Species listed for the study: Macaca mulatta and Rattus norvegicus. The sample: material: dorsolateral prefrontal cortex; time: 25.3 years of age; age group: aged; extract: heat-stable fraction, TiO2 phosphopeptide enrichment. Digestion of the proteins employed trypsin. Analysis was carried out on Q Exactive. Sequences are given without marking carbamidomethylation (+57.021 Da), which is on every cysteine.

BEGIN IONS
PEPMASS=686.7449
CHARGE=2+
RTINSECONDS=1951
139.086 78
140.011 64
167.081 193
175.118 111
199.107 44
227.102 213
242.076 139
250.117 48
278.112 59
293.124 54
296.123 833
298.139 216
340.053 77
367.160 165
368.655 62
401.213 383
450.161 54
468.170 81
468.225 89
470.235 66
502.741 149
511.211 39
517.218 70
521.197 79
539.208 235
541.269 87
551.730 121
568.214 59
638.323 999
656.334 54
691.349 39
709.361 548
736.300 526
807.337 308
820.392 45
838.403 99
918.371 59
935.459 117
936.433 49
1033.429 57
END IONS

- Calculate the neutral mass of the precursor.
  1371.475 Da, obtained as 2 × (m/z − 1.00728).

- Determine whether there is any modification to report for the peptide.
  Yes; phosphorylation on S3 and phosphorylation on S9.

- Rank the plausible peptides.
  DGS[+79.9663]PEAPAS[+79.9663]PER
Conf.: high

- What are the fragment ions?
  175.118 y1, 199.107 int. PE-CO, 227.102 int. PE, 242.076 b3-H3PO4, 298.139 int. PEA, 340.053 b3, 368.655 y6 2+, 401.213 y3, 468.170 b5-H3PO4, 470.235 y4-H3PO4, 517.218 y9 2+, 539.208 b6-H3PO4, 541.269 y5-H3PO4, 551.730 y10-H3PO4 2+, 568.214 y4, 638.323 y6-H3PO4, 709.361 y7-H3PO4, 736.300 y6, 807.337 y7, 838.403 y8-H3PO4, 918.371 y8-H2O, 935.459 y9-H3PO4, 1033.429 y9